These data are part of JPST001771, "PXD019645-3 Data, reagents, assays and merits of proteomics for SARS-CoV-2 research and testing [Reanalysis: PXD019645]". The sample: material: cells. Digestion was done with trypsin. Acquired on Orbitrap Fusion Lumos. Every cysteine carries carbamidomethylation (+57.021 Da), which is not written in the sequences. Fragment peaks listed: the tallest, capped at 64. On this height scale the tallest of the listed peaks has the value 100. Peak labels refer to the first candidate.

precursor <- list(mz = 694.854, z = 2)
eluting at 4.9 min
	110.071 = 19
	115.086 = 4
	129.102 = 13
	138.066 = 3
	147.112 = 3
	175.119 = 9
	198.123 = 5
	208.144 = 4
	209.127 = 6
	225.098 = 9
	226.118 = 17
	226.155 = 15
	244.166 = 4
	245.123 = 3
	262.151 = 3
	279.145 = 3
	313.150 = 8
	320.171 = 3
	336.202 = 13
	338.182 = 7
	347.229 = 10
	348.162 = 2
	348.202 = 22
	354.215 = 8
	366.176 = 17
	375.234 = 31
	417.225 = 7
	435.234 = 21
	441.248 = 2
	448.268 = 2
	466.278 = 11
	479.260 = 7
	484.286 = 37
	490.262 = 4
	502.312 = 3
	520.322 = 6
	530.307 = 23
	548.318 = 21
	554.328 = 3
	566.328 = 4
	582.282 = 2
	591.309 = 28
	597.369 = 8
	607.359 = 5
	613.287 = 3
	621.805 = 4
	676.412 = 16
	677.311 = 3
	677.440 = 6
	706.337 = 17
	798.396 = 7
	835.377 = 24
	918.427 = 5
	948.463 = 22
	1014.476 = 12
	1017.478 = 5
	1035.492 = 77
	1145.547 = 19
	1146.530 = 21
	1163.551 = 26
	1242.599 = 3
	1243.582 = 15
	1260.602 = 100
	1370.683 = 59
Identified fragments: 175.119 y1+ +R | 262.151 y2+ +S | 375.234 y3+ +L | 490.262 y4+ +D | 591.309 y5+ +T | 706.337 y6+ +D | 835.377 y7+ +E | 948.463 y8+ +L | 1035.492 y9+ +S | 1163.551 y10+ +Q | 582.282 y10++ | 1260.602 y11+ +P | 226.155 b2+ +KP | 354.215 b3+ +Q | 441.248 b4+ +S | 554.328 b5+ +L | 798.396 b7+ +ED | 1014.476 b9+ +TD | 245.123 y2-NH3+ | 1017.478 y9-H2O+ | 1145.547 y10-H2O+ | 1146.530 y10-NH3+ | 1242.599 y11-H2O+ | 1243.582 y11-NH3+ | 621.805 y11-H2O++ | 208.144 b2-H2O+ | 209.127 b2-NH3+ | 336.202 b3-H2O+ | 198.123 int. PQ-CO | 226.118 int. PQ | 313.150 int. PQS
Best hit: KPQSLEDTDLSR (confident, 99%)
Matched intensity: 58%
Cleavages seen: 11 of 11
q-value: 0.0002
Neutral mass: 1387.693 Da
Stretches of unproven order: none